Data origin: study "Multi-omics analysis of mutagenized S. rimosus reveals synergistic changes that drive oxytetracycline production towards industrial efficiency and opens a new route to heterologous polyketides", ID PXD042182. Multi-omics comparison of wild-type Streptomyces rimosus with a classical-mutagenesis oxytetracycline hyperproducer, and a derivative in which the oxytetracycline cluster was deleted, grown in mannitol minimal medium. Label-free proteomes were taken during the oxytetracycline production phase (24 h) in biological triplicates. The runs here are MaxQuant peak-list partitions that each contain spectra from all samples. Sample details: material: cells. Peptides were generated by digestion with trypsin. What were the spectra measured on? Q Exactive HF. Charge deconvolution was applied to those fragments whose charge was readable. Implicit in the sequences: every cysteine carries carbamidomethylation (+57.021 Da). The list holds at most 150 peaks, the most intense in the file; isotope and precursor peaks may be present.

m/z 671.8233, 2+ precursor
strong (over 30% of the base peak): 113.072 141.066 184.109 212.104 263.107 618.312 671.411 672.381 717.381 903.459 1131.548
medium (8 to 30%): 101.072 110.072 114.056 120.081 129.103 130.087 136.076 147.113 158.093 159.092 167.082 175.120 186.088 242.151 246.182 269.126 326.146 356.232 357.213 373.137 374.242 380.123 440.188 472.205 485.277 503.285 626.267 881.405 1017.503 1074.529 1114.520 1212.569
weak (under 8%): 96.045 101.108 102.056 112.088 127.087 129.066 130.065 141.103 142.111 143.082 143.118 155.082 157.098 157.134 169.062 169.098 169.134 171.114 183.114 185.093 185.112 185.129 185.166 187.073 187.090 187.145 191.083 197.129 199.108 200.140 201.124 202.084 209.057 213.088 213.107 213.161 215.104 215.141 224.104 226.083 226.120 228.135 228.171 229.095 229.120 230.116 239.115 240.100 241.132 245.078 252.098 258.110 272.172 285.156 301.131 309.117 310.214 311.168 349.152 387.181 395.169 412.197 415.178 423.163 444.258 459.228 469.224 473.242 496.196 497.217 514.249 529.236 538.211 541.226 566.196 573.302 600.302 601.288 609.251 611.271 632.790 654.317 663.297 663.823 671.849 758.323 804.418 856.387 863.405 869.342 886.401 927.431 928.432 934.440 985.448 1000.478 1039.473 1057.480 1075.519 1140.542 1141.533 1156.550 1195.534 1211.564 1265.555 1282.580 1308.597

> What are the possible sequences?
[Delta:H(2)C(2)]-NAGGNWVDEQVK
Estimated confidence: high, 85%

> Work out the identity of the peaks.
y1 +K 147.11, y2 +V 246.18, y3 +Q 374.24, y4 +E 503.29, y5 +D 618.31, y6 +V 717.38, y7 +W 903.46, y8 +N 1017.50, y9 +G 1074.53, y10 +G 1131.55, b1 +[Delta:H(2)C(2)]-N 141.07, b2 +A 212.10, b3 +G 269.13, b4 +G 326.15, b5 +N 440.19, b6 +W 626.27, y1-H2O 129.10, y1-NH3 130.09, y2-H2O 228.17, y3-H2O 356.23, y3-NH3 357.21, y4-H2O 485.28, y5-H2O 600.30, y5-NH3 601.29, y8-NH3 1000.48, y10-NH3 1114.52, b3-NH3 252.10, b4-NH3 309.12, b5-NH3 423.16, a1 113.07, a2 184.11, a3 241.13, a5 412.20, internal AG 129.07, internal AGG 186.09, internal QV-CO 200.14, internal VD 215.10, internal QV 228.14, internal GGN 229.10, internal EQ-CO 230.12, internal EQ-H2O 240.10, internal DE 245.08, internal EQ 258.11, internal NW 301.13, internal DEQ 373.14, internal VDEQ 472.21, Q immonium 101.07, K immonium 101.11, E immonium 102.06, W immonium 159.09, a2 iso1 185.11, internal AGG iso1 187.09, b2 iso1 213.11

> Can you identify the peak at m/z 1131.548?
The ion at m/z 1131.548 is y10, corresponding to the last 10 residues (GGNWVDEQVK), charge 1+.